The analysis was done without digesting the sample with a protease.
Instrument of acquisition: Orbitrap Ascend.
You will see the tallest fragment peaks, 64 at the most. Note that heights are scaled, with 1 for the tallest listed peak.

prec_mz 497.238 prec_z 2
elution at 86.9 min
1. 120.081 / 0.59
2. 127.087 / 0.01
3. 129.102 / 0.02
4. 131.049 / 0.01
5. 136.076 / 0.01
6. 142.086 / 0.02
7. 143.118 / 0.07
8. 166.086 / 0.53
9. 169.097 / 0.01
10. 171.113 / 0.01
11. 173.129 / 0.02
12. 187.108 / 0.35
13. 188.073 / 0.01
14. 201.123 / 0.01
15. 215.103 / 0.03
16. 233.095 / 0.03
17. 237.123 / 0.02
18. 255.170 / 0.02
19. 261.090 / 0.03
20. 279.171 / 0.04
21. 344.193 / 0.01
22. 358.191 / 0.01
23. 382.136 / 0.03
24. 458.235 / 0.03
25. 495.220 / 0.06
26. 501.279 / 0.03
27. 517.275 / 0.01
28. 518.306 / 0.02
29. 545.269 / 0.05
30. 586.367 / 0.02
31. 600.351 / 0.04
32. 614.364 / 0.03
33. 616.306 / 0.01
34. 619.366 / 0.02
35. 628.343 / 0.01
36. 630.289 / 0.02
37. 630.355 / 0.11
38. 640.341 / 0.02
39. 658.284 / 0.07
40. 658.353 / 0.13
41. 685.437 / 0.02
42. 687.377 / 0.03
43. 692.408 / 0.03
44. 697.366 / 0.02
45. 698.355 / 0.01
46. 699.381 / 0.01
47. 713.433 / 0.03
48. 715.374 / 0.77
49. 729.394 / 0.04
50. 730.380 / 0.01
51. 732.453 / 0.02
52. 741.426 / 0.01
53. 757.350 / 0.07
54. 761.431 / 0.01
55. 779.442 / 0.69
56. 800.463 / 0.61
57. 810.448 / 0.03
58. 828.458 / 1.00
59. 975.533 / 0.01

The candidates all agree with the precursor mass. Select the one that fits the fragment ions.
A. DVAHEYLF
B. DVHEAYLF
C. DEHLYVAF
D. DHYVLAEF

Answer: C
Compare the matched b and y ions: 3 for A, 3 for B, 6 for C and 1 for D.

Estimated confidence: near certain
Marked peaks:
m/z 120.081: Imm-F
m/z 166.086: y_1
m/z 658.284: b_5
m/z 757.350: b_6
m/z 495.220: b_4
m/z 382.136: b_3
m/z 237.123: y_2
m/z 630.289: a_5
m/z 136.076: Imm-Y
Apparently also in the isolation window: DVSRSIGLF (2+, m/z 497.27): b_2 215.103, y_2 279.171, b_4 458.235, b_5 545.269, b_6 658.353, y_6 692.408, b_7 715.374, y_7 779.442, b_8 828.458